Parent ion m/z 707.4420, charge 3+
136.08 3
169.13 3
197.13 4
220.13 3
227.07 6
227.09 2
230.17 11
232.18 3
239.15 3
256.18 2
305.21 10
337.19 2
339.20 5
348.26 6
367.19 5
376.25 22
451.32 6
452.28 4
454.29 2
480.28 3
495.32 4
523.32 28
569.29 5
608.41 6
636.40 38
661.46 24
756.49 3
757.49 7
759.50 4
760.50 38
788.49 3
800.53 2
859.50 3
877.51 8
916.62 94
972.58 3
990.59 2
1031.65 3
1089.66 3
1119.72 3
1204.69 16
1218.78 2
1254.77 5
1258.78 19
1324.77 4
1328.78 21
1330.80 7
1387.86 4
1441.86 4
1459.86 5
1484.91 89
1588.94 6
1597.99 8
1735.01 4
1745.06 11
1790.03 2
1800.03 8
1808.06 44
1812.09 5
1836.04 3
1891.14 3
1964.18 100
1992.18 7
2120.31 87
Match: (tmtpro)-AFLPGSLVDVRPIK(tmtpro), almost certain
Modifications: a TMTpro tag on the N-terminus and a TMTpro tag on K14
Share of listed intensity explained: 58%
Bonds covered: 10 of 13
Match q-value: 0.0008
Measured neutral mass: 2119.304 Da
Order not fixed by the main ion series: G5-S6, V10-R11, P12-I13
Assignments:
136.08 3 unassigned
169.13 3 unassigned
197.13 4 unassigned
220.13 3 unassigned
227.07 6 unassigned
227.09 2 unassigned
230.17 11 unassigned
232.18 3 unassigned
239.15 3 unassigned
256.18 2 VR internal
305.21 10 whole tag
337.19 2 unassigned
339.20 5 unassigned
348.26 6 a1+
367.19 5 unassigned
376.25 22 b1+
451.32 6 y1+
452.28 4 unassigned
454.29 2 unassigned
480.28 3 unassigned
495.32 4 a2+
523.32 28 b2+
569.29 5 PGSLVD internal
608.41 6 a3+
636.40 38 b3+
661.46 24 y3+
756.49 3 unassigned
757.49 7 unassigned
759.50 4 unassigned
760.50 38 unassigned
788.49 3 unassigned
800.53 2 y4-NH3+
859.50 3 b6-H2O+
877.51 8 b6+
916.62 94 y5+
972.58 3 b7-H2O+
990.59 2 b7+
1031.65 3 y6+
1089.66 3 b8+
1119.72 3 unassigned
1204.69 16 b9+
1218.78 2 unassigned
1254.77 5 unassigned
1258.78 19 unassigned
1324.77 4 unassigned
1328.78 21 unassigned
1330.80 7 unassigned
1387.86 4 y10+
1441.86 4 unassigned
1459.86 5 b11+
1484.91 89 y11+
1588.94 6 unassigned
1597.99 8 y12+
1735.01 4 unassigned
1745.06 11 y13+
1790.03 2 unassigned
1800.03 8 unassigned
1808.06 44 unassigned
1812.09 5 unassigned
1836.04 3 unassigned
1891.14 3 unassigned
1964.18 100 unassigned
1992.18 7 unassigned
2120.31 87 precursor+

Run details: enzyme=trypsin. Instrument used: Orbitrap Exploris 480. Where isotope peaks gave a fragment's charge, it was converted to its singly charged m/z.